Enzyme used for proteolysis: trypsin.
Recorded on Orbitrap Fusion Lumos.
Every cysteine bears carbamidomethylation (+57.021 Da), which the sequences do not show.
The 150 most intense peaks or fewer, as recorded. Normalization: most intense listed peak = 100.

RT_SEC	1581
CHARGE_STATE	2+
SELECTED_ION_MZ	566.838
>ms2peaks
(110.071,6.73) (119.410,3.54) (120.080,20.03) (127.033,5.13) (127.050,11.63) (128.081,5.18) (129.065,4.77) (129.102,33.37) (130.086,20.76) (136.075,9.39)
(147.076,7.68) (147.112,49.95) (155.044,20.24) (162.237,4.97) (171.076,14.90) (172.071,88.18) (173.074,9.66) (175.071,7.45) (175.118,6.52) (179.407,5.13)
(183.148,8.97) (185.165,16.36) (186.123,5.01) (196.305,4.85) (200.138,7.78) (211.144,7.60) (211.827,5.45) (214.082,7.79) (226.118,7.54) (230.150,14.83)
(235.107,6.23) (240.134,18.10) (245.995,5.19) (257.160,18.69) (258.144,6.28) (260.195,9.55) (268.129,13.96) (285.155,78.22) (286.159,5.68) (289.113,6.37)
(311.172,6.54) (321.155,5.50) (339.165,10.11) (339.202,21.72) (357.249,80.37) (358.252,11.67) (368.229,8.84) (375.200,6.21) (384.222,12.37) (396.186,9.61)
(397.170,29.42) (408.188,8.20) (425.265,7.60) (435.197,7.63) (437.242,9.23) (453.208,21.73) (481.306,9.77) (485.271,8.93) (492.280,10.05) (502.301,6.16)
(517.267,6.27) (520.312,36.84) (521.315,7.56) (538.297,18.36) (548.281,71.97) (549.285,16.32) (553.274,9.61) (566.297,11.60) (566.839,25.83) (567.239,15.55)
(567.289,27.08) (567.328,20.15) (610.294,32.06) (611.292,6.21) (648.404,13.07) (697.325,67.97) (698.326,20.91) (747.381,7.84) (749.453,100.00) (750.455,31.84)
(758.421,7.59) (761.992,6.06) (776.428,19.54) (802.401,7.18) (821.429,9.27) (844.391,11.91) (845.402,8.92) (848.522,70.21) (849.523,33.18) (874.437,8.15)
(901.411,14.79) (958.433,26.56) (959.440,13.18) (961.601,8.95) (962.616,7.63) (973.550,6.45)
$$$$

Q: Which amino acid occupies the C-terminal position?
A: K = lysine.

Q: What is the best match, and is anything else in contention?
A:
  GNLVTKYPIK: 99%

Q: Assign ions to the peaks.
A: y1 (147.112), y2 (260.195), y3 (357.249), y4 (520.312), y5 (648.404), y6 (749.453), y7 (848.522), y8 (961.601), y8^2+ (481.306), b2 (172.071), b3 (285.155), b4 (384.222), b5 (485.271), b7 (776.428), b8^2+ (437.242), y1-H2O (129.102), y1-NH3 (130.086), y4-H2O (502.301), b2-NH3 (155.044), b3-NH3 (268.129), b7-H2O (758.421), a3 (257.160), precursor^2+ (566.839), internal PI-CO (183.148), internal PI (211.144), internal TK (230.150), internal VTKY (492.280), imm(Y) (136.075), b2 iso1 (173.074), b3 iso1 (286.159), y3 iso1 (358.252), y4 iso1 (521.315), y6 iso1 (750.455), y7 iso1 (849.523)

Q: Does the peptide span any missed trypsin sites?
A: Yes, 1; the enzyme did not cut after K6.

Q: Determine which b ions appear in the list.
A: b2, b3, b4, b5, b7 and b8.

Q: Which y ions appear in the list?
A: y1, y2, y3, y4, y5, y6, y7 and y8.